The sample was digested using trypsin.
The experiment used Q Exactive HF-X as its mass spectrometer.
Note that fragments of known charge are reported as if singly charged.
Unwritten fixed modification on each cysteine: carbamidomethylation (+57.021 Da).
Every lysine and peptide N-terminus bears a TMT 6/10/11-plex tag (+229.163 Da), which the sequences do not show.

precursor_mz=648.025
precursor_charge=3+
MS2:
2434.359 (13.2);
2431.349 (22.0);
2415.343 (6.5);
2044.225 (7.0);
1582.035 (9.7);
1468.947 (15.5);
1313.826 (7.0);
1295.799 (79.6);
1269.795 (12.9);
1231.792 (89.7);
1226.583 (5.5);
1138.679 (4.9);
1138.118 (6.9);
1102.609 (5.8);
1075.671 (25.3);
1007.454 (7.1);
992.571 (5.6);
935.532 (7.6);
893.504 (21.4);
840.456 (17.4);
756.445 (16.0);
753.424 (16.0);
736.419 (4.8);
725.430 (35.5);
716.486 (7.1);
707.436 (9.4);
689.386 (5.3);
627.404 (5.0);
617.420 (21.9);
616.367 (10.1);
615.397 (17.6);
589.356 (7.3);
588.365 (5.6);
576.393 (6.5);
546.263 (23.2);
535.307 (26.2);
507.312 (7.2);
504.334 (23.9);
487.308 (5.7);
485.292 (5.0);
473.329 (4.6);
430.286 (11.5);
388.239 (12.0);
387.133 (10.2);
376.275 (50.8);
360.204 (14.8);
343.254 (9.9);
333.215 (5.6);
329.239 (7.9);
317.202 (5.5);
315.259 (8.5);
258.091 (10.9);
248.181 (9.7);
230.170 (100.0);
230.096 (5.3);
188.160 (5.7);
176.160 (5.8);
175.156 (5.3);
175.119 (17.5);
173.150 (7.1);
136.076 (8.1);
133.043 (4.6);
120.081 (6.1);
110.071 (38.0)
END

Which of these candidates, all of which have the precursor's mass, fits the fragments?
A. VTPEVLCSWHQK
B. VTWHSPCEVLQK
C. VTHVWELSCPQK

Option B. Matched b and y fragment ions: 4 for A, 11 for B and 4 for C.

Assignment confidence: near certain
Labelled peaks: 230.17 [whole tag]; 376.28 [y1]; 110.07 [imm. H]; 725.43 [a4]; 504.33 [y2]; 617.42 [y3]; 840.46 [b5]; 753.42 [b4]; 430.29 [b2]; 387.13 [int(PCE)]; 616.37 [b3]; 329.24 [b1]; 716.49 [y4]; 1102.61 [y7]; 487.31 [y2-NH3]; 588.37 [a3]; 1226.58 [b8]; 133.04 [imm. C(cam)]